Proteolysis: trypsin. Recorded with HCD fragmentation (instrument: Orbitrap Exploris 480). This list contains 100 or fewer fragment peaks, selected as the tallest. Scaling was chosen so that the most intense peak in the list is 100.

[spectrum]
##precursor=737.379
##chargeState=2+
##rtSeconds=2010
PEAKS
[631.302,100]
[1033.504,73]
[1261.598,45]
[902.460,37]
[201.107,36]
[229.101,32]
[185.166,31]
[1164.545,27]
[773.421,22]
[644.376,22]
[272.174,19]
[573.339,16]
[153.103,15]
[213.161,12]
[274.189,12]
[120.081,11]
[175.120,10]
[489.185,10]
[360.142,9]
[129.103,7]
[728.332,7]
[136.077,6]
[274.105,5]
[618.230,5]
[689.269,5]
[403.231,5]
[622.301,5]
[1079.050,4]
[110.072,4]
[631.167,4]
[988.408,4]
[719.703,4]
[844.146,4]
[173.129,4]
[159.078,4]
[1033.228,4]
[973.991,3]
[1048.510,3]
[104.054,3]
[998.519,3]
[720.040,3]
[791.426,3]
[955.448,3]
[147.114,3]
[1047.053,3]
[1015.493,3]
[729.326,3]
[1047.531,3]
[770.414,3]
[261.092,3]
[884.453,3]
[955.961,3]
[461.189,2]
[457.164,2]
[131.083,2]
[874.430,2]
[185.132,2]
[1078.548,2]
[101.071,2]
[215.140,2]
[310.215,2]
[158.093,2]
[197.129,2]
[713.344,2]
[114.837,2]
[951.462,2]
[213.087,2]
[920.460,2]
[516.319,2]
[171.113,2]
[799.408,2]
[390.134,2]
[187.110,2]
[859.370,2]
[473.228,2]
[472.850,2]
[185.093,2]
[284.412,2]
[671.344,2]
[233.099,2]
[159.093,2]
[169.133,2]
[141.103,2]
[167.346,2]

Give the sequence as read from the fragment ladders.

Charge 2+ and m/z 737.379 put the neutral mass of the precursor at 1472.743 Da.

y ions in order from the C-terminus, measured from water plus a proton (19.018):
y1 175.120: +156.102 = R
y2 274.189: +99.069 = V
y3 403.231: +129.042 = E
y4 516.319: +113.088 = L/I
y5 573.339: +57.020 = G
y6 644.376: +71.037 = A
y7 773.421: +129.045 = E
y8 902.460: +129.039 = possibly E
y9 1033.504: +131.044 = M
y10 1164.545: +131.041 = M
y11 1261.598: +97.053 = P
Step from the last y ion to MH+: 212.15 = perhaps L/I + V (order unknown)

b ladder, starting at 1.007 for a proton, read from the N-terminus:
b2 213.161: +212.154 = perhaps L/I + V (order unknown)
b3 310.215: +97.054 = P

From these steps alone: <gap 212.154>PMM<gap 129.039>EAGLEVR. Read L as L or I.

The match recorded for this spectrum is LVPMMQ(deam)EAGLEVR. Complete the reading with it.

212.154 = LV (calculated 212.152)
129.039 = Q(deam) (calculated 129.043)
The peptide's calculated mass is 1472.737 Da.

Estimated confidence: 99%
Labelled peaks: 175.120: y1 | 274.189: y2 | 403.231: y3 | 516.319: y4 | 573.339: y5 | 644.376: y6 | 773.421: y7 | 902.460: y8 | 1033.504: y9 | 1164.545: y10 | 1261.598: y11 | 631.302: y11^2 | 213.161: b2 | 310.215: b3 | 158.093: y1-NH3 | 884.453: y8-H2O | 1015.493: y9-H2O | 622.301: y11-H2O^2 | 185.166: a2 | 169.133: int VP-CO | 171.113: int GL | 197.129: int VP | 201.107: int PM-CO | 229.101: int PM | 233.099: int MQ(deam)-CO | 261.092: int MQ(deam) | 360.142: int PMM | 390.134: int MQ(deam)E | 489.185: int PMMQ(deam) | 618.230: int PMMQ(deam)E | 689.269: int PMMQ(deam)EA | 104.054: Imm-M